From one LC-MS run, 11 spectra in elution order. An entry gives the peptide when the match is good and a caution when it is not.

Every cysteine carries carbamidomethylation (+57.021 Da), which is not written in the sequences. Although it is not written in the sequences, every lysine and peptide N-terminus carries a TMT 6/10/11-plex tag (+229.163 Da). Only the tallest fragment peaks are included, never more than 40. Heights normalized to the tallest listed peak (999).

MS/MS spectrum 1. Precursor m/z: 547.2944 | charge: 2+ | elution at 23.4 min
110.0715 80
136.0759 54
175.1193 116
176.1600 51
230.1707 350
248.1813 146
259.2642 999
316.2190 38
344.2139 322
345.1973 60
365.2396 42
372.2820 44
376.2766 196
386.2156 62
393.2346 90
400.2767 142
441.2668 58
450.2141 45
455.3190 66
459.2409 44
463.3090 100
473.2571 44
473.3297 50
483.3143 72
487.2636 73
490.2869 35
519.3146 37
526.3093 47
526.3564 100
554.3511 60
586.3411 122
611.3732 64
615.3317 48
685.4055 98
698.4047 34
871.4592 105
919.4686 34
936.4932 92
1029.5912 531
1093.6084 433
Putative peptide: DQLVSM(ox)R
How sure: uncertain
Assignments: 175.1193 is y1 +R; 345.1973 is b1 +D; 473.2571 is b2 +Q; 586.3411 is b3 +L; 685.4055 is b4 +V; 919.4686 is b6 +SM(ox); 230.1707 is intact tag

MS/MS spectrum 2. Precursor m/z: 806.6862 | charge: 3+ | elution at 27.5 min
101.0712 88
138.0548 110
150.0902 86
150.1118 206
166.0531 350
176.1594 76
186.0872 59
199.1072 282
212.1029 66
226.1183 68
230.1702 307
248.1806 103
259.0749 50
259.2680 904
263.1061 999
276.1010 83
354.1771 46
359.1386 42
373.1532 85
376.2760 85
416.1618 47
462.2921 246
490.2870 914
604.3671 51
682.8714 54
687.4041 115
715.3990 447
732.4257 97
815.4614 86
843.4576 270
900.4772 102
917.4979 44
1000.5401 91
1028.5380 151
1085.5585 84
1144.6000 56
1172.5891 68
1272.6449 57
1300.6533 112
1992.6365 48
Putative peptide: none found

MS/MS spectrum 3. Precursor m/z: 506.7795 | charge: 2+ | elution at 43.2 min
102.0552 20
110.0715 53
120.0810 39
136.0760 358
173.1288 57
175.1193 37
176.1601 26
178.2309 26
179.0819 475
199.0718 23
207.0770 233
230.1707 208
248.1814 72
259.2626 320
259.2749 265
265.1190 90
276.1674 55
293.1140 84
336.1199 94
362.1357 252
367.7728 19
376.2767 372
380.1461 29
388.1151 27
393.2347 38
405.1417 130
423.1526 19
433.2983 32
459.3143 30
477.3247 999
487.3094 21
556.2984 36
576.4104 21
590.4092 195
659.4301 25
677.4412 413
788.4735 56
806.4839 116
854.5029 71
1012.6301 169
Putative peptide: not identified

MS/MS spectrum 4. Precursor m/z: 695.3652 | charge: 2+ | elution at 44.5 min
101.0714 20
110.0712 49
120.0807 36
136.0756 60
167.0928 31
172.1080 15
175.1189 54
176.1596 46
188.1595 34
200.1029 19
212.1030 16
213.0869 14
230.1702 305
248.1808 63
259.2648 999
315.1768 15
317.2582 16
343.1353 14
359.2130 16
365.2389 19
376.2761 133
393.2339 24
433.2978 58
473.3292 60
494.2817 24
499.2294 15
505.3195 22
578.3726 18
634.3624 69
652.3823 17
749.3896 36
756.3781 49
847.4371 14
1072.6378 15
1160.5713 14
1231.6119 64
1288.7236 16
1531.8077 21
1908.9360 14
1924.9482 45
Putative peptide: YESEFEK
How sure: favoured
Assignments: 376.2761 is y1 +K; 505.3195 is y2 +E; 652.3823 is y3 +F; 393.2339 is b1 +Y; 365.2389 is a1; 494.2817 is a2; 120.0807 is imm(F); 136.0756 is imm(Y); 230.1702 is intact tag

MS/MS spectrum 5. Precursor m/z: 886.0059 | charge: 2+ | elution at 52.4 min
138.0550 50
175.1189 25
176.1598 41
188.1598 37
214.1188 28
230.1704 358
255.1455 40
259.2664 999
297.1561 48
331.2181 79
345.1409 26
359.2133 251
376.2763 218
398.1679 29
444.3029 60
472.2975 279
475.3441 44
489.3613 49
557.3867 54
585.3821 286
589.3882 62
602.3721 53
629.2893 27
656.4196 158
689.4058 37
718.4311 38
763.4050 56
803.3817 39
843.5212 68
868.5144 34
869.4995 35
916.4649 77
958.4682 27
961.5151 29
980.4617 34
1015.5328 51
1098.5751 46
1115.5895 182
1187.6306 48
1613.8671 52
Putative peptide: ELLAPGNEENVK
How sure: secure
Intensity explained: 52% | Backbone bonds with an ion: 9 of 11 | Protein: Sulfite reductase [NADPH] flavoprotein alpha-component (cysJ, O32214)
Assignments: 376.2763 is y1 +K; 475.3441 is y2 +V; 589.3882 is y3 +N; 718.4311 is y4 +E; 961.5151 is y6 +NE; 1115.5895 is y8 +PG; 359.2133 is b1 +E; 472.2975 is b2 +L; 585.3821 is b3 +L; 656.4196 is b4 +A; 331.2181 is a1; 444.3029 is a2; 557.3867 is a3; 214.1188 is int NV; 398.1679 is int PGNE; 230.1704 is intact tag

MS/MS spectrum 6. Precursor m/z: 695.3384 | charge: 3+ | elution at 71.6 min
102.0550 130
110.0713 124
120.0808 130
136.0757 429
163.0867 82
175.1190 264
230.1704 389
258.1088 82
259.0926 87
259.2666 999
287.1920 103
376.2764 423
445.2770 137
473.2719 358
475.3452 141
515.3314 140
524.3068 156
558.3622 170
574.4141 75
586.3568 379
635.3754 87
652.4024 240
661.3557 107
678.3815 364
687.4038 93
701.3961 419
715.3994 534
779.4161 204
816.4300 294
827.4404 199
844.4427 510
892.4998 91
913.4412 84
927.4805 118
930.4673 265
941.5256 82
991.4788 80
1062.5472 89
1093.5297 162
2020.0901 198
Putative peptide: GWLEEM(ox)YNDGEQLVR
How sure: secure
Intensity explained: 58% | Backbone bonds with an ion: 11 of 14 | Protein: Sporulation-control protein spo0M (spo0M, P71088)
Assignments: 175.1190 is y1 +R; 515.3314 is y4 +QLV; 701.3961 is y6 +GE; 816.4300 is y7 +D; 930.4673 is y8 +N; 1093.5297 is y9 +Y; 287.1920 is b1 +G; 473.2719 is b2 +W; 586.3568 is b3 +L; 715.3994 is b4 +E; 844.4427 is b5 +E; 991.4788 is b6 +M(ox); 913.4412 is y8-NH3; 927.4805 is b6-CH4SO; 445.2770 is a2; 558.3622 is a3; 687.4038 is a4; 258.1088 is int EQ; 259.0926 is int EE; 102.0550 is imm(E); 136.0757 is imm(Y); 230.1704 is intact tag

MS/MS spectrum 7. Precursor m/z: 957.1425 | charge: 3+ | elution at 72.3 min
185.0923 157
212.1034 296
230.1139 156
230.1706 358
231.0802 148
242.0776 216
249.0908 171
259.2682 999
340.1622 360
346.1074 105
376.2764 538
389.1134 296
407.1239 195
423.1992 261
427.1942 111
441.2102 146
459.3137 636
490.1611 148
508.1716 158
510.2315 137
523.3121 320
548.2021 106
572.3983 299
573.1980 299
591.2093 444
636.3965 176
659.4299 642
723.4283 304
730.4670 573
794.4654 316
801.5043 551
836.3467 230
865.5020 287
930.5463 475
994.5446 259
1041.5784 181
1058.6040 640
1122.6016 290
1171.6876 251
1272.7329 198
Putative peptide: no reliable match

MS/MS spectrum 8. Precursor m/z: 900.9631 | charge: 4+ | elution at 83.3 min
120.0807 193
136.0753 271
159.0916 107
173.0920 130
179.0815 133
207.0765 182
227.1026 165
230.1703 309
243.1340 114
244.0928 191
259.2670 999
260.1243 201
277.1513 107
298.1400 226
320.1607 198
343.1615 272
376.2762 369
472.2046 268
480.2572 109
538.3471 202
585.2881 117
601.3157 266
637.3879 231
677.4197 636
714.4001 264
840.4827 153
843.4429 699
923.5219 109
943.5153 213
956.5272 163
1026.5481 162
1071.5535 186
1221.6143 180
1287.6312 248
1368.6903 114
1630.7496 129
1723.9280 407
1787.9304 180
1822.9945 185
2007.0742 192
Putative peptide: EQNIEIDSEIEGQVSLM(ox)KDESDGGFK
How sure: probable
Intensity explained: 39% | Backbone bonds with an ion: 9 of 25 | Protein: Organic hydroperoxide resistance protein OhrB (ohrB, P80242)
Assignments: 376.2762 is y1 +K; 637.3879 is y4 +GGF; 1787.9304 is y12; 601.3157 is b3 +EQN; 714.4001 is b4 +I; 843.4429 is b5 +E; 956.5272 is b6 +I; 1071.5535 is b7 +D; 1287.6312 is b9 +SE; 1723.9280 is y12-CH4SO; 1822.9945 is y13-CH4SO; 120.0807 is imm(F); 230.1703 is intact tag

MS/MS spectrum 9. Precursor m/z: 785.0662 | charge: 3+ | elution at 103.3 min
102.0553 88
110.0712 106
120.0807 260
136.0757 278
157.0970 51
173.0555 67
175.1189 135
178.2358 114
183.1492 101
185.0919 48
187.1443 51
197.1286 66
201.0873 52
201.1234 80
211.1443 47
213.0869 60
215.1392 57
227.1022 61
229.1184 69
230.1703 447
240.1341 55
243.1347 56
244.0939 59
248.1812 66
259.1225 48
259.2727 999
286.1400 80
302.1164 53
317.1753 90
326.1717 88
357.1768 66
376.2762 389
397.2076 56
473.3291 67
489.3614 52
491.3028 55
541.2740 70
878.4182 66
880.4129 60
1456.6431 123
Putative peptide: not identified

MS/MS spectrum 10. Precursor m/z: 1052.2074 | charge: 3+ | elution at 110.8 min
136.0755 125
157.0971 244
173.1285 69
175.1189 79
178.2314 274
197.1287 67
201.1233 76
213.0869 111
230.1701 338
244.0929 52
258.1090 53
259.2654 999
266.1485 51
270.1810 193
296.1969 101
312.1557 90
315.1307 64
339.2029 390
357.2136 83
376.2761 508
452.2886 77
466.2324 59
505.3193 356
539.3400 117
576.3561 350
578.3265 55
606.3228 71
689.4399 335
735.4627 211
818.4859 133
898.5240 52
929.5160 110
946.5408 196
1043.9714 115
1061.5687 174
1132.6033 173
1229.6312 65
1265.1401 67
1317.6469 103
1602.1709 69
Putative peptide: no reliable match

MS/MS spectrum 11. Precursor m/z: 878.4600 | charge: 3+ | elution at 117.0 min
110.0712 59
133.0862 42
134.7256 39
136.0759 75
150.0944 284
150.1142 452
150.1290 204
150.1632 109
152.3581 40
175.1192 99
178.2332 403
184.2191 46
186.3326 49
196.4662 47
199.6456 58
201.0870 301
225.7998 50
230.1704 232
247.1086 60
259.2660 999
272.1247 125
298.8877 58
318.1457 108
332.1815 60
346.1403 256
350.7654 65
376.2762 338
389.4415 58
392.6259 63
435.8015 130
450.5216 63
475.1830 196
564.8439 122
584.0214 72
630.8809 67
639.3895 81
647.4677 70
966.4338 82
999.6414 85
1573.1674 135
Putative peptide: no confident match

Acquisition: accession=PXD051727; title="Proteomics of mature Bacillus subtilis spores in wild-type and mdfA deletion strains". This sample is of Bacillus subtilis PY79 origin. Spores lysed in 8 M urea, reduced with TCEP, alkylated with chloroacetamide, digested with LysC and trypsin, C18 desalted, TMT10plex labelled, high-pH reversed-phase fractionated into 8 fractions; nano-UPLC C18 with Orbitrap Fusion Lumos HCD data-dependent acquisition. Sample details: strain: PY79; material: mature spores; extract: high pH reversed-phase peptide fraction; fraction: 2. The digest was prepared with trypsin.